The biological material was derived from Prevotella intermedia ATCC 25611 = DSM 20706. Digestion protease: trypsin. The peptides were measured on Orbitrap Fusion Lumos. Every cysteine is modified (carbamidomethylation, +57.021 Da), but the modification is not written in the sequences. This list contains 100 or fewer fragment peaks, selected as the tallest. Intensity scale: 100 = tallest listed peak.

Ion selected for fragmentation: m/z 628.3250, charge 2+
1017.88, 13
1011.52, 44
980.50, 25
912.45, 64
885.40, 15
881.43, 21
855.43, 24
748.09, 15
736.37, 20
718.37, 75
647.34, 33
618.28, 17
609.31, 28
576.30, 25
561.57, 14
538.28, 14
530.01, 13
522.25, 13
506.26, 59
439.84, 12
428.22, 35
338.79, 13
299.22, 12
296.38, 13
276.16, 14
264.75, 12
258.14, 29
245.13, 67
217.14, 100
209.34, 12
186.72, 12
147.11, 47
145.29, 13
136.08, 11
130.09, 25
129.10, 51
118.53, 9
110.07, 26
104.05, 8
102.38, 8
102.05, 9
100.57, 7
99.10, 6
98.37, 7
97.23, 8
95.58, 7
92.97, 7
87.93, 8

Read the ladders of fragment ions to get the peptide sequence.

The precursor m/z of 628.3250 at charge 2+ translates to a neutral mass of 1254.635 Da.

Series: y; read from: C-terminus; start: water plus a proton (19.018):
y1 147.11: +128.09 = K
y2 276.16: +129.05 = E
y? 576.30: +300.14 = maybe H + Y, or N + W; order not shown
y? 647.34: +71.04 = A
y? 718.37: +71.03 = A
y? 855.43: +137.06 = H
y? 912.45: +57.02 = G
y? 1011.52: +99.07 = V
MH+ minus the last y ion: 244.12 = maybe F + P, or L/I + M; order not shown

From the N-terminus, the b series, with one proton (1.007) as its origin:
b2 245.13: +244.12 = maybe F + P, or L/I + M; order not shown
b? 538.28: +293.15 = maybe H + R; order not shown
b? 609.31: +71.03 = A
b? 881.43: +272.12 = a stretch that the mass alone does not identify
b? 980.50: +99.07 = V
Remainder from the last b ion to MH+ minus water: 257.13 = maybe A + W, or E + K, or R + T; order not shown

Across the two ladders, b 881.43 to the complement of y 576.30: 201.08 = maybe N + S; order not shown

So far the sequence reads <gap 244.12>VGHAA<gap 201.08>VEK, with masses in place of the unread parts.

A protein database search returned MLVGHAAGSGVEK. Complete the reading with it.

Gap 244.12 -> ML (244.125)
Gap 201.08 -> GSG (201.075)
The whole peptide comes to 1254.639 Da, against 1254.635 measured.

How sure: high, 99%
Peak annotations: y1 (147.11), y2 (276.16), y6 (576.30), y7 (647.34), y8 (718.37), y9 (855.43), y9²⁺ (428.22), y10 (912.45), y11 (1011.52), y11²⁺ (506.26), b2 (245.13), b5 (538.28), b6 (609.31), b10 (881.43), b11 (980.50), y1-H2O (129.10), y1-NH3 (130.09), y2-H2O (258.14), a2 (217.14), immonium E (102.05), immonium M (104.05), immonium H (110.07)